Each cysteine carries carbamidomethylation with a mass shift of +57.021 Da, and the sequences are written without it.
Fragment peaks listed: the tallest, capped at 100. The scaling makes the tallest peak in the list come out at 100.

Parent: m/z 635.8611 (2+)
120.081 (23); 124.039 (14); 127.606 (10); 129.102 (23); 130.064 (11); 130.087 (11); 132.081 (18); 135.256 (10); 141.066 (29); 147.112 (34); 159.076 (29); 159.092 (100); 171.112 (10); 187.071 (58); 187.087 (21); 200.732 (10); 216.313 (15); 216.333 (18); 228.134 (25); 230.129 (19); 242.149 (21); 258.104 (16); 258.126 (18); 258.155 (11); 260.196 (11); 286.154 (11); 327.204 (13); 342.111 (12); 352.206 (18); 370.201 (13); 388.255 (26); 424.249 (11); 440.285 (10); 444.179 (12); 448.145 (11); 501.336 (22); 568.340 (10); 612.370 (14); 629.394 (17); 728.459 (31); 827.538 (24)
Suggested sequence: GEAWVVQLGALK (0.99)
Mods: none
Theoretical neutral mass: 1269.7081 Da
Precursor mass error: -0.4 ppm
Intensity explained: 63%
Bond coverage: 9 of 11
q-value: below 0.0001
From protein: Cell division protein DedD (dedD, B4EZF3)
Protein's organism: Proteus mirabilis
Observed mass: 1269.708 Da
Assignments: 129.102: y1-H2O, 130.087: y1-NH3, 147.112: y1, 159.076: a2, 159.092: immonium W, 171.112: int. LG, 187.071: b2, 228.134: int. VQ, 242.149: int. QL, 258.104: b3, 260.196: y2, 286.154: int. WV, 327.204: int. VVQ, 388.255: y4, 440.285: int. VVQL, 444.179: b4, 501.336: y5, 612.370: y6-NH3, 629.394: y6, 728.459: y7, 827.538: y8

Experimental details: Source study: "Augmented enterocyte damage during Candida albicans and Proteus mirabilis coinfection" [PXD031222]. Species listed for the study: Candida albicans and Proteus mirabilis HI4320. Sample details: strain: HI4320; medium: KBM cell culture medium; treatment: none (unconditioned medium); time: 5 h. The proteins were cleaved with trypsin. The instrument in this experiment was Q Exactive HF.